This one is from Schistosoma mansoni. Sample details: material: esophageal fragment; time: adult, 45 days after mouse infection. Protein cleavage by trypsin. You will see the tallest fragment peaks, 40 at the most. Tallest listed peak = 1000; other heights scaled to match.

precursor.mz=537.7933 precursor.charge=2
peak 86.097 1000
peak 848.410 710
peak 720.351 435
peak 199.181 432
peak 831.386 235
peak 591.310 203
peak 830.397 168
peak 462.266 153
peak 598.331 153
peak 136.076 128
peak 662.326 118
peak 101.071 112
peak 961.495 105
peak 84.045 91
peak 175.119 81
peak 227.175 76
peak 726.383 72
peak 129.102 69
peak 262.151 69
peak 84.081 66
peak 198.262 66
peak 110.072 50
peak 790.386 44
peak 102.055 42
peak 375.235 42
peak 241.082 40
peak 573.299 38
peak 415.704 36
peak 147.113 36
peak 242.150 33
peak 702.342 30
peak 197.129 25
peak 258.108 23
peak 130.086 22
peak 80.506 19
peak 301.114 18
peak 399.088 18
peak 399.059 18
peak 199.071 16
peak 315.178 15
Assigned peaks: 84.045 is Imm-E-H2O, 86.097 is Imm-L/I, 101.071 is Imm-Q, 102.055 is Imm-E, 175.119 is y(1), 199.181 is a(2), 227.175 is b(2), 242.150 is int. IQ, 258.108 is int. QE, 262.151 is y(2), 375.235 is y(3), 415.704 is y(7)-H2O++, 462.266 is y(4), 573.299 is y(5)-H2O, 591.310 is y(5), 702.342 is y(6)-H2O, 720.351 is y(6), 830.397 is y(7)-H2O, 831.386 is y(7)-NH3, 848.410 is y(7), 961.495 is y(8)
Sequence: IIQEESLSR, 0.70; or LLQEESLSR, 0.30
Leucine and isoleucine cannot be told apart here.
Measured neutral mass: 1073.572 Da